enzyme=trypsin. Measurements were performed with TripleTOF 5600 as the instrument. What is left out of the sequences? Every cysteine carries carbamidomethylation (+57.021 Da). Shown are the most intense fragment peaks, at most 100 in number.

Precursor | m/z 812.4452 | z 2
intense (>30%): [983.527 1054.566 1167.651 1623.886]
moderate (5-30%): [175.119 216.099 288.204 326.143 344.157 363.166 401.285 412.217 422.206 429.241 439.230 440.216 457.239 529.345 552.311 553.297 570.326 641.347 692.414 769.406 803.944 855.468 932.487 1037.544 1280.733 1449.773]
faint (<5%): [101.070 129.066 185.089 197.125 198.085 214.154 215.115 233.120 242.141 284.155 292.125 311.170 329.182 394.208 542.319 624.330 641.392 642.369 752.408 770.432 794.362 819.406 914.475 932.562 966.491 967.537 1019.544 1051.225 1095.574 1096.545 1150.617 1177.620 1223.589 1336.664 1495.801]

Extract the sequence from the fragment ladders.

In neutral form, the 2+ precursor at m/z 812.4452 has a mass of 1622.876 Da.

Series: y; read from: C-terminus; start: water plus a proton (19.018):
y1 175.119: +156.101 = R
y2 288.204: +113.085 = L/I
y3 401.285: +113.081 = L/I
y4 529.345: +128.060 = Q
y5 692.414: +163.069 = Y
y6 855.468: +163.054 = Y
y7 983.527: +128.059 = Q
y8 1054.566: +71.039 = A
y9 1167.651: +113.085 = L/I
y10 1280.733: +113.082 = L/I
Remaining mass between the last y ion and MH+: 343.15 = an unresolved gap

b series, read from the N-terminus, starting from a proton (1.007):
b? 129.066: +128.059 = tentatively Q, or A + G, order unknown
b? 216.099: +87.033 = S
b? 344.157: +128.058 = Q
b? 457.239: +113.082 = L/I
b? 570.326: +113.087 = L/I
b? 769.406: +199.080 = tentatively A + Q, order unknown
b? 932.487: +163.081 = Y
b? 1449.773: +517.286 = an unresolved gap
Spacing between the final b ion and MH+ minus water: 156.10 = R

What the steps support is [gap 128.059]SQLLAQYYQLLR; they leave the rest open. Any L could be I.

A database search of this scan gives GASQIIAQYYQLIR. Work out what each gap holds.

GA accounts for the 128.059 gap (calc. 128.059).
Calculated mass 1622.878 Da; observed 1622.876 Da.

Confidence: 99%
Marked peaks:
175.119,y(1)
288.204,y(2)
401.285,y(3)
529.345,y(4)
692.414,y(5)
855.468,y(6)
983.527,y(7)
1054.566,y(8)
1167.651,y(9)
1280.733,y(10)
1495.801,y(12)
129.066,b(2)
216.099,b(3)
344.157,b(4)
457.239,b(5)
570.326,b(6)
769.406,b(8)
932.487,b(9)
1223.589,b(11)
1336.664,b(12)
1449.773,b(13)
966.491,y(7)-NH3
1037.544,y(8)-NH3
1150.617,y(9)-NH3
198.085,b(3)-H2O
326.143,b(4)-H2O
439.230,b(5)-H2O
440.216,b(5)-NH3
552.311,b(6)-H2O
553.297,b(6)-NH3
624.330,b(7)-NH3
914.475,b(9)-H2O
101.070,a(2)
429.241,a(5)
803.944,p-NH3(2+)
1623.886,p
311.170,internal-SQI-H2O
329.182,internal-SQI
363.166,internal-AQY